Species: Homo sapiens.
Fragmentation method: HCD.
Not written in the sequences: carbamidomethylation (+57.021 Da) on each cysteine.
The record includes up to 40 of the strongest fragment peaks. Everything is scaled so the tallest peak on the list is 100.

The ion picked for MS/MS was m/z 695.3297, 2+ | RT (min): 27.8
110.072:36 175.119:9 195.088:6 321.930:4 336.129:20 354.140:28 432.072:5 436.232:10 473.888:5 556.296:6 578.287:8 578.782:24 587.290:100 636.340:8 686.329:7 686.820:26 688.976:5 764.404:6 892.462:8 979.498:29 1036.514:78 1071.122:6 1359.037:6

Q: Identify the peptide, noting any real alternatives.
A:
1) SEHGSQQSIFNR: 99%

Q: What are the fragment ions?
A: 587.29 y10^2; 1036.51 y9; 110.07 Imm-H; 979.50 y8; 354.14 b3; 686.82 precursor-NH3^2; 578.78 y10-NH3^2; 336.13 b3-H2O; 436.23 y3; 175.12 y1; 636.34 y5; 892.46 y7; 578.29 y10-H2O^2; 686.33 precursor-H2O^2; 195.09 int(HG); 764.40 y6